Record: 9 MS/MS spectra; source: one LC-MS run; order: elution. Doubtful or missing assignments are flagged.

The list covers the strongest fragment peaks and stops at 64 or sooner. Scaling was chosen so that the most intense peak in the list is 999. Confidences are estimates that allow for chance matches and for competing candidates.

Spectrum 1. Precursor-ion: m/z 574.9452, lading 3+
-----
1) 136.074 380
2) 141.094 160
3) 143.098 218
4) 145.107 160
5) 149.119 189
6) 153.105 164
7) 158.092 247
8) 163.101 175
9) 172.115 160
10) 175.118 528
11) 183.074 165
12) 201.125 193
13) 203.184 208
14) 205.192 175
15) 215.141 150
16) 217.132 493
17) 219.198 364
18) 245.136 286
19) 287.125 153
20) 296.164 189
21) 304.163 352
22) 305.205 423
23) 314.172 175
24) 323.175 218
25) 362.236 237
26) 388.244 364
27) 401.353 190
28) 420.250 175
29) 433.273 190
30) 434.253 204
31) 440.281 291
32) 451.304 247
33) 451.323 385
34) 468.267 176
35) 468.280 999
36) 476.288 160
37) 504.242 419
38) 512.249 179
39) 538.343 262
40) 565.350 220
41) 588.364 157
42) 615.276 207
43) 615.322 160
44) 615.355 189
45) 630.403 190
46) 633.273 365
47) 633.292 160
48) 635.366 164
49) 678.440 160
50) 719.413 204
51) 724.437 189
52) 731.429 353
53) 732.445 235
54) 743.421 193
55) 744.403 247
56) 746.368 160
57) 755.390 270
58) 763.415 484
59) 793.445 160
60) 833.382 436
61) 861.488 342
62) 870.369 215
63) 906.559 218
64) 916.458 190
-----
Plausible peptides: {"[iTRAQ8plex]-YFQM[Oxidation]SLEAEER": "very high, 99%"}
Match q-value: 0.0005; Protein's organism: Felis catus; Precursor neutral mass: 1721.814 Da
Assigned peaks: 136.074 -> immonium Y, 158.092 -> y1-NH3, 175.118 -> y1, 296.164 -> internal LEA-H2O, 304.163 -> y2, 314.172 -> internal LEA, 440.281 -> a1, 468.280 -> b1, 504.242 -> y4, 615.276 -> y5-H2O, 615.355 -> b2, 633.292 -> y5, 743.421 -> b3, 746.368 -> y6

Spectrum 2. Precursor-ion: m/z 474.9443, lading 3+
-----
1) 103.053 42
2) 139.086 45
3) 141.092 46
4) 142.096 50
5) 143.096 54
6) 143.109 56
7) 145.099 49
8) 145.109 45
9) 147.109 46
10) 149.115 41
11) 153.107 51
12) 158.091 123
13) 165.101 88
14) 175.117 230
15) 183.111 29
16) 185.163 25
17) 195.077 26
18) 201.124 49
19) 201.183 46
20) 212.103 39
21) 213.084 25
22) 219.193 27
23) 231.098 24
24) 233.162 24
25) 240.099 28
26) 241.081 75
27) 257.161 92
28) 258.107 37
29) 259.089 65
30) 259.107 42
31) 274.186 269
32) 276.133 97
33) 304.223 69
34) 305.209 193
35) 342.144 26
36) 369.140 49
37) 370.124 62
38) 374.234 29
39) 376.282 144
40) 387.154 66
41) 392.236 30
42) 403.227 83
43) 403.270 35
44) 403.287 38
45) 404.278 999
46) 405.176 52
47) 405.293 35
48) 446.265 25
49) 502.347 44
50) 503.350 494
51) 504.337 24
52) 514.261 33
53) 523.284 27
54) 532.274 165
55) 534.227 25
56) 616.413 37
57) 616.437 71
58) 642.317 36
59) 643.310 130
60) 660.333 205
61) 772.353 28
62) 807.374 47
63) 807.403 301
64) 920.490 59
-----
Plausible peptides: {"[iTRAQ8plex]-VVIFQEEVR": "very high, 99%"}
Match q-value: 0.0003; Protein's organism: Felis catus; Precursor neutral mass: 1421.811 Da
Assigned peaks: 158.091 -> y1-NH3, 175.117 -> y1, 240.099 -> internal QE-H2O, 257.161 -> y2-NH3, 258.107 -> internal QE, 274.186 -> y2, 276.133 -> internal FQ, 369.140 -> internal QEE-H2O, 376.282 -> a1, 387.154 -> internal QEE, 403.227 -> y3, 404.278 -> b1, 405.176 -> internal FQE, 503.350 -> b2, 514.261 -> y4-H2O, 532.274 -> y4, 616.437 -> b3, 642.317 -> y5-H2O, 643.310 -> y5-NH3, 660.333 -> y5, 807.403 -> y6, 920.490 -> y7

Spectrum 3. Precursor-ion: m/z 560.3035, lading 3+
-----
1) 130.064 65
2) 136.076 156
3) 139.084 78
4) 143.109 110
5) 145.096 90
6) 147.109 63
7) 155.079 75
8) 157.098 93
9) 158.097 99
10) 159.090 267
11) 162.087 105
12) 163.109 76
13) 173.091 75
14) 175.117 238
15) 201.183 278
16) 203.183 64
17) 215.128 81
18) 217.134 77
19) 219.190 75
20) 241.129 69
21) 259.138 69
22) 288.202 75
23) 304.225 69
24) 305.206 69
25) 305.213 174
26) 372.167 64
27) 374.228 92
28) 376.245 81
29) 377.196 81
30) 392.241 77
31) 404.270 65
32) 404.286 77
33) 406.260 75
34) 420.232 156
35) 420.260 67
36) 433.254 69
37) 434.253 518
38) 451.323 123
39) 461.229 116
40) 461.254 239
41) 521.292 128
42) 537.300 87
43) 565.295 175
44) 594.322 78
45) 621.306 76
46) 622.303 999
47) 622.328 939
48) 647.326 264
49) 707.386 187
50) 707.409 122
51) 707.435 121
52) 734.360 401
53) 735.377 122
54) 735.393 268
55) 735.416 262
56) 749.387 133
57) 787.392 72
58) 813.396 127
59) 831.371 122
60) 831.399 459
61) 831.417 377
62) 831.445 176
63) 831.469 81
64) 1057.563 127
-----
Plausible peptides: {"[iTRAQ8plex]-EMGIIPSWGGATR": "very high, 99%"}
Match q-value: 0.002; Protein's organism: Felis catus; Precursor neutral mass: 1677.889 Da
Assigned peaks: 145.096 -> internal AT-CO, 159.090 -> immonium W, 173.091 -> internal AT, 175.117 -> y1, 259.138 -> y2-NH3, 305.213 -> tag ion, 372.167 -> internal WGGA, 406.260 -> a1, 434.253 -> b1, 461.254 -> y5, 537.300 -> a2, 565.295 -> b2, 594.322 -> a3, 622.328 -> b3, 647.326 -> y6, 707.409 -> a4, 734.360 -> y7, 735.393 -> b4, 813.396 -> y8-H2O, 831.417 -> y8, 1057.563 -> y10

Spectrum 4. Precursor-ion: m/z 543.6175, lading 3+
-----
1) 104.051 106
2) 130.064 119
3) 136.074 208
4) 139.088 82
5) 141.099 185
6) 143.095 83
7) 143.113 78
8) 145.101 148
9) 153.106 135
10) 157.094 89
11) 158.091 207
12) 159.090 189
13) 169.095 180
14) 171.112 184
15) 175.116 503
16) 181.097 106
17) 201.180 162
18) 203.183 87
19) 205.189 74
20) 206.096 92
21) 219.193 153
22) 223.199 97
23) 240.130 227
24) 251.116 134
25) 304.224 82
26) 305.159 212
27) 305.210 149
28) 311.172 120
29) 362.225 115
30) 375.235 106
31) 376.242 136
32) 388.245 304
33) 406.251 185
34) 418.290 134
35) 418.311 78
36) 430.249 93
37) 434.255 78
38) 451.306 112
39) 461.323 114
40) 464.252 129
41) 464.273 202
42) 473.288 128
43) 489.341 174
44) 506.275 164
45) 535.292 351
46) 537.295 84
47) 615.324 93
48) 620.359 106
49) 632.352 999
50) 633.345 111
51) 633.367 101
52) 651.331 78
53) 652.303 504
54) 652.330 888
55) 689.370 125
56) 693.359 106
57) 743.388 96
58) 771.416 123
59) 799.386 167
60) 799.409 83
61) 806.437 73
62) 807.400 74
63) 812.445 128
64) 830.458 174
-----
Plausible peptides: {"[iTRAQ8plex]-TMDFPTPAAAFR": "very high, 99%"}
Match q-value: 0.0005; Protein's organism: Felis catus; Precursor neutral mass: 1627.831 Da
Assigned peaks: 104.051 -> immonium M, 158.091 -> y1-NH3, 175.116 -> y1, 240.130 -> internal PAA, 305.159 -> y2-NH3, 305.210 -> tag ion, 406.251 -> b1, 464.252 -> y4, 535.292 -> y5, 537.295 -> b2, 615.324 -> y6-NH3, 632.352 -> y6, 652.330 -> b3, 799.386 -> b4, 812.445 -> y8-H2O, 830.458 -> y8

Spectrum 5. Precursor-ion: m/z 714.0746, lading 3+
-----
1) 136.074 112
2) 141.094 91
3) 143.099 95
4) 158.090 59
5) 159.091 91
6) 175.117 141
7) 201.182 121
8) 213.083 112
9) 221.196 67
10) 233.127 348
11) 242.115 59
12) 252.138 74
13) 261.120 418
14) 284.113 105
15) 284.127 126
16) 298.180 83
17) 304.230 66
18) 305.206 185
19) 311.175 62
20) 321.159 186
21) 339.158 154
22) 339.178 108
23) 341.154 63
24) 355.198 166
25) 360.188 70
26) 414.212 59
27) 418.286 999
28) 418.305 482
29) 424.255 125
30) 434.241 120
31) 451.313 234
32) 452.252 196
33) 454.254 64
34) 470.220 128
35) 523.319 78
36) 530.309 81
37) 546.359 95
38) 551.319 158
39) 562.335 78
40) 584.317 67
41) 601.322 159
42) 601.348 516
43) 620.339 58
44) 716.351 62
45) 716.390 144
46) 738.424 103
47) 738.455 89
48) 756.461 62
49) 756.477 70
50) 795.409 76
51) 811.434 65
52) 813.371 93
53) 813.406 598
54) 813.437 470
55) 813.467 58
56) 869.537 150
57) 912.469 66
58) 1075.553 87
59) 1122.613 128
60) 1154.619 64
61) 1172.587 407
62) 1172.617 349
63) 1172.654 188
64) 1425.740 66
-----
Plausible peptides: {"[iTRAQ8plex]-LPPGSLVPYVPDAVGQAR": "very high, 99%"}
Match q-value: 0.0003; Protein's organism: Felis catus; Precursor neutral mass: 2139.202 Da
Assigned peaks: 136.074 -> immonium Y, 158.090 -> y1-NH3, 175.117 -> y1, 242.115 -> internal PGS, 284.127 -> internal PDA, 355.198 -> internal PGSL, 414.212 -> y4-NH3, 418.305 -> b1, 452.252 -> internal PPGSL, 530.309 -> y5, 551.319 -> internal PPGSLV, 584.317 -> y6-NH3, 601.348 -> y6, 738.455 -> b5-H2O, 756.461 -> b5, 795.409 -> y8-H2O, 813.406 -> y8, 813.437 -> y16^2, 869.537 -> b6, 1075.553 -> y10, 1172.617 -> y11

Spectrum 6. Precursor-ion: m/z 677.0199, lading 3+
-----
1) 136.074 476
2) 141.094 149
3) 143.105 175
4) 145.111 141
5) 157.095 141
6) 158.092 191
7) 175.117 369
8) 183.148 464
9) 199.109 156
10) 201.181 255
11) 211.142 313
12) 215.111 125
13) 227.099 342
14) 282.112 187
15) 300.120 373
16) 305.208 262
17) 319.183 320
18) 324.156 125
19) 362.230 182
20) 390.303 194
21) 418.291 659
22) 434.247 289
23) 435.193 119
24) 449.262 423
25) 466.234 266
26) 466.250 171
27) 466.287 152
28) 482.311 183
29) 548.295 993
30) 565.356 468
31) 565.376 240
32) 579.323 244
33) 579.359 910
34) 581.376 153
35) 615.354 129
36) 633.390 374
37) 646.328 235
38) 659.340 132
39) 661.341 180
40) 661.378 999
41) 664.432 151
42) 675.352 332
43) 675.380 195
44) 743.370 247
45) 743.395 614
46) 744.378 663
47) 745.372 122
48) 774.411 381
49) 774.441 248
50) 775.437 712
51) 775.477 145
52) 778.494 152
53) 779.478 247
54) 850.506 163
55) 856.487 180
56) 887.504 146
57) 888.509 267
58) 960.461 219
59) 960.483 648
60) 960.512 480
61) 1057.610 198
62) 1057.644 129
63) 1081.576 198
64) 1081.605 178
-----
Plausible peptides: {"[iTRAQ8plex]-ENLPSDYMVPIFSGR": "very high, 99%"}
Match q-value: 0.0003; Protein's organism: Felis catus; Precursor neutral mass: 2028.038 Da
Assigned peaks: 136.074 -> immonium Y, 158.092 -> y1-NH3, 175.117 -> y1, 215.111 -> y2-NH3, 305.208 -> tag ion, 434.247 -> b1, 466.234 -> y4, 548.295 -> b2, 579.323 -> y5, 633.390 -> a3, 659.340 -> y6-NH3, 661.378 -> b3, 775.437 -> y7, 960.483 -> b6

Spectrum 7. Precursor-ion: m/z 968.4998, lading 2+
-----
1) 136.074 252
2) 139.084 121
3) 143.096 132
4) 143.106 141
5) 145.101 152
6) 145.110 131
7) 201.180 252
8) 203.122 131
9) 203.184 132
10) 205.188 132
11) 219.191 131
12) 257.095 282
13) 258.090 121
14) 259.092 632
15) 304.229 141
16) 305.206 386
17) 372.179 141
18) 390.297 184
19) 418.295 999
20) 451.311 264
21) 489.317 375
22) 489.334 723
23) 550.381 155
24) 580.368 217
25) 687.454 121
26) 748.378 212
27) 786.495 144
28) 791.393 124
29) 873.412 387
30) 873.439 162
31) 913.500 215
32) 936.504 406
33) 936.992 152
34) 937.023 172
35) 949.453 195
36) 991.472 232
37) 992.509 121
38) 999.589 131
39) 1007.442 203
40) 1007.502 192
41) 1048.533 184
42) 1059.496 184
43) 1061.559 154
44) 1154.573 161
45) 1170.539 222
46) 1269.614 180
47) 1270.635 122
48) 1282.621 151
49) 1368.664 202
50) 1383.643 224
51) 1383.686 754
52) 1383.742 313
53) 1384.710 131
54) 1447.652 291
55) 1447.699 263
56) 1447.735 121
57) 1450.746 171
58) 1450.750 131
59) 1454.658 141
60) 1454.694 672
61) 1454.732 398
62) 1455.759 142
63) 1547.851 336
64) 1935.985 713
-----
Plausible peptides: {"[iTRAQ8plex]-IAPNLADFAFSM[Oxidation]YR": "low, 60%"}
Precursor neutral mass: 1934.985 Da
Assigned peaks: 136.074 -> immonium Y, 390.297 -> a1, 418.295 -> b1, 489.334 -> b2, 936.504 -> precursor-CH4SO^2, 999.589 -> b7, 1059.496 -> y9-CH4SO, 1447.652 -> y12, 1935.985 -> precursor

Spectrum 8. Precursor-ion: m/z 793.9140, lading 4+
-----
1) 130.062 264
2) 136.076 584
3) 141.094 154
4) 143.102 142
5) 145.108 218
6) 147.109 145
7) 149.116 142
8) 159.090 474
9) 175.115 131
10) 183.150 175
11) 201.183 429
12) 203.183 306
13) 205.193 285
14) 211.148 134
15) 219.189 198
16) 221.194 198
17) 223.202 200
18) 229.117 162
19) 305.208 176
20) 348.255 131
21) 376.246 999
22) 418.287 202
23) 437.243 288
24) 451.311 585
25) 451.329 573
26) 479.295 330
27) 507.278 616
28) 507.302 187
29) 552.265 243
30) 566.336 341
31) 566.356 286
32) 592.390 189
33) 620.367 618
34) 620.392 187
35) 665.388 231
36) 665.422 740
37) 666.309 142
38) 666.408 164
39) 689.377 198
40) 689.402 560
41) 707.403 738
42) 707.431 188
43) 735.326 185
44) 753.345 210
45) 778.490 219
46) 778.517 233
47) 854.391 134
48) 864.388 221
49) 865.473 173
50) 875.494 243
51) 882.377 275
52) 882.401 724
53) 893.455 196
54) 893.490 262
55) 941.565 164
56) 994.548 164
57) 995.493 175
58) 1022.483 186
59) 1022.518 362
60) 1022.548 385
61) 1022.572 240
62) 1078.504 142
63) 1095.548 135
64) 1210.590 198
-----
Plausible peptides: {"[iTRAQ8plex]-AMLSWEPPLEDGGSEITNYIVDK[iTRAQ8plex]": "high, 90%"}
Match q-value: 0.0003; Protein's organism: Felis catus; Precursor neutral mass: 3171.627 Da
Assigned peaks: 136.076 -> immonium Y, 159.090 -> immonium W, 305.208 -> tag ion, 348.255 -> a1, 376.246 -> b1, 451.311 -> y1, 479.295 -> a2, 507.278 -> b2, 552.265 -> internal PPLED, 566.336 -> y2, 592.390 -> a3, 620.367 -> b3, 665.422 -> y3, 689.402 -> b4-H2O, 707.403 -> b4, 778.490 -> y4, 893.490 -> b5, 941.565 -> y5, 1022.518 -> b6

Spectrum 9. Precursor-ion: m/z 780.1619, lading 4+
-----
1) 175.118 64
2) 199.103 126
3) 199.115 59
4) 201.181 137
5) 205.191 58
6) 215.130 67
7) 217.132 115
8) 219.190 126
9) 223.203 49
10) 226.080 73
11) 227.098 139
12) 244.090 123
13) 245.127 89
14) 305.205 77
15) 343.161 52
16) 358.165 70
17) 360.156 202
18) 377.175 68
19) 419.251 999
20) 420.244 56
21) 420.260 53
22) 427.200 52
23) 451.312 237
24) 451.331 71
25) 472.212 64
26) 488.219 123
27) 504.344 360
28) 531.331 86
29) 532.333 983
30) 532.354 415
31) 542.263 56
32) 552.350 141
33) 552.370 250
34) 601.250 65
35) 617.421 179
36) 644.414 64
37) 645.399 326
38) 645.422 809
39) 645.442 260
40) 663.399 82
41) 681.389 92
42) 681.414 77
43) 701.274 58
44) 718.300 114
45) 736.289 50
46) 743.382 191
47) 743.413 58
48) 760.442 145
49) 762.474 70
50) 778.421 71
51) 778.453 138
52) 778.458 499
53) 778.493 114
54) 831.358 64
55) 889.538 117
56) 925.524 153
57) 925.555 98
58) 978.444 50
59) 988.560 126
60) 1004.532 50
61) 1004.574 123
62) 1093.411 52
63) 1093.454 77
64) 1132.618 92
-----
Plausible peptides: {"[iTRAQ8plex]-NIIPFDQM[Oxidation]TIEDLNEVFPETK[iTRAQ8plex]": "very high, 99%"}
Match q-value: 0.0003; Protein's organism: Felis catus; Precursor neutral mass: 3116.618 Da
Assigned peaks: 217.132 -> internal PF-CO, 244.090 -> internal DQ, 245.127 -> internal PF, 343.161 -> internal DLN, 360.156 -> internal PFD, 419.251 -> b1, 451.312 -> y1, 504.344 -> a2, 532.333 -> b2, 552.370 -> y2, 617.421 -> a3, 645.422 -> b3, 663.399 -> y3-H2O, 681.414 -> y3, 736.289 -> internal PFDQM[Oxidation]T, 760.442 -> y4-H2O, 778.458 -> y4, 889.538 -> b5, 925.524 -> y5, 1004.574 -> b6, 1132.618 -> b7

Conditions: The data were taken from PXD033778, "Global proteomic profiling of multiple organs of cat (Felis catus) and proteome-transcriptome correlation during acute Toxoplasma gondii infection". The sample was prepared from Felis catus. Experimental condition: time: 7 days post-infection. Protease for the digest: trypsin. The experiment used TripleTOF 5600 as its mass spectrometer.